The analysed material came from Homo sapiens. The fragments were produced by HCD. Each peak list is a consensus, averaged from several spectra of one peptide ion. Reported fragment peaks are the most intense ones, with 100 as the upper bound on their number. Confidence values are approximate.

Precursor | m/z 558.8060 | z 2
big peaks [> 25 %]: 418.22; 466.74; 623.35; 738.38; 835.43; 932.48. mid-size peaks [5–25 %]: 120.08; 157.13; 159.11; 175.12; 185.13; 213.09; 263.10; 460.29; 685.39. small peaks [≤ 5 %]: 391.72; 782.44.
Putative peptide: ALPPDYSVVR
Conf.: 99%
Formula: C51H81N13O15 | Calculated mass: 1115.5975 Da | Species: Homo sapiens | Residues the ladder does not order: A1-L2, S7-V9
Fragment assignments:
157.13 → a2
175.12 → y1
185.13 → b2
213.09 → int PD
418.22 → y7^2+
460.29 → y4
466.74 → y8^2+
623.35 → y5
738.38 → y6
835.43 → y7
932.48 → y8